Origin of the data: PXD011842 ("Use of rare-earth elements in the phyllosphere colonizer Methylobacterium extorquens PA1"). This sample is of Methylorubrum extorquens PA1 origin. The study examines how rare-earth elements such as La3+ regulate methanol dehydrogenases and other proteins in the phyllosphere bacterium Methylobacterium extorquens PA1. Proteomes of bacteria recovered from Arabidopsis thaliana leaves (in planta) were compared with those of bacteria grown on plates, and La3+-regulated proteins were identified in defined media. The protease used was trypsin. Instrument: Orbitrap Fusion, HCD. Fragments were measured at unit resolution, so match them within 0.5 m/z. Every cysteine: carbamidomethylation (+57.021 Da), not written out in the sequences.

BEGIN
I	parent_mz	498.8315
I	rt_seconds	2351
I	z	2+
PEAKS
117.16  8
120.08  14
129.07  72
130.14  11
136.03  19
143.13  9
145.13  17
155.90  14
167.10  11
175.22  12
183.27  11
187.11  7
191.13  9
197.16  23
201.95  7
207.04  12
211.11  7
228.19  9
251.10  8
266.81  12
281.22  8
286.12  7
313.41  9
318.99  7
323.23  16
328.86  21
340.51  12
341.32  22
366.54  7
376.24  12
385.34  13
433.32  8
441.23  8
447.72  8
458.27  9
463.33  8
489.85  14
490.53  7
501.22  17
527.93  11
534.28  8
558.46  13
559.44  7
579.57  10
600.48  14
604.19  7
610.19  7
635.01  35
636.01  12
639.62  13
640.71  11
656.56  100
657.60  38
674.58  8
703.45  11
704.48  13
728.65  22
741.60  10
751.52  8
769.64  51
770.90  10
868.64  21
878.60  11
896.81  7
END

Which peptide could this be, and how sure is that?
KVIPGITIR [99%]

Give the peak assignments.
175.22 (y1), 211.11 (b2-17), 228.19 (b2), 313.41 (a3), 323.23 (b3-18), 328.86 (y6^2+), 341.32 (b3), 385.34 (y7^2+), 489.85 (p-18^2+), 656.56 (y6), 657.60 (y6 isotope), 751.52 (y7-18), 769.64 (y7), 868.64 (y8)